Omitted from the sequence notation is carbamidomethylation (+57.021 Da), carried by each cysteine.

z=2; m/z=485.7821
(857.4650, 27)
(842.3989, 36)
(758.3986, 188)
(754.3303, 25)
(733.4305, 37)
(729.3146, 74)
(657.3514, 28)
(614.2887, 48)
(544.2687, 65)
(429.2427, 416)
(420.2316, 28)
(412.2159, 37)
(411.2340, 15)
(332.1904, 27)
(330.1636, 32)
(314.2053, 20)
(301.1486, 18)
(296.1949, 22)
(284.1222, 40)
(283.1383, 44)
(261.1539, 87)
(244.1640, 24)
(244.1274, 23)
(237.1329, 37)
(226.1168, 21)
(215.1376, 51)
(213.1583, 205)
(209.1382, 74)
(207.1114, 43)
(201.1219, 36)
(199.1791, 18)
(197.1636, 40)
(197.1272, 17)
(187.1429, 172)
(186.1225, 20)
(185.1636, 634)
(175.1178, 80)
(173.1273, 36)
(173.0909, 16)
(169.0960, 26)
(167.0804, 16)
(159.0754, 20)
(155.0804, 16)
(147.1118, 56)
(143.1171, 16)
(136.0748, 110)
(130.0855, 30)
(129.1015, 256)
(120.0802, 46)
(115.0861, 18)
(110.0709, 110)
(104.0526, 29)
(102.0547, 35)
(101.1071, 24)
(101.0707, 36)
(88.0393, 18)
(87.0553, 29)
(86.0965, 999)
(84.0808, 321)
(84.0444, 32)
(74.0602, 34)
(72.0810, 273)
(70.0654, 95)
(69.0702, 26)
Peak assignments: 147.11 = y1, 261.15 = y2, 332.19 = y3, 429.24 = y4, 544.27 = y5, 657.35 = y6, 758.40 = y7, 857.47 = y8, 213.16 = b2, 314.21 = b3, 129.10 = y1-18, 130.09 = y1-17, 244.13 = y2-17, 411.23 = y4-18, 412.22 = y4-17, 420.23 = y8-18^2, 296.19 = b3-18, 185.16 = a2, 169.10 = int(PA), 173.13 = int(VT-28), 187.14 = int(TL-28), 197.13 = int(TL-18), 201.12 = int(VT), 215.14 = int(TL), 283.14 = int(PAN), 284.12 = int(DPA), 330.16 = int(TLD), 70.07 = immonium P, 72.08 = immonium V, 74.06 = immonium T, 84.08 = immonium K-17, 86.10 = immonium L/I, 87.06 = immonium N, 88.04 = immonium D, 101.11 = immonium K
Hits:
* IVTLDPANK | high, 99%
PTMs: none
Formula: C43H75N11O14
Monoisotopic mass: 969.5495 Da
Error: +0.2 ppm
Cleavages seen: 8 of 8
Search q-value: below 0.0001

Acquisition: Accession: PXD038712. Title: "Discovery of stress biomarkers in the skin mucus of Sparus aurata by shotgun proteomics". The sample was prepared from Sparus aurata. Sample details: material: skin mucus; treatment: hypoxia. enzyme=trypsin. Note that the instrument was Q Exactive.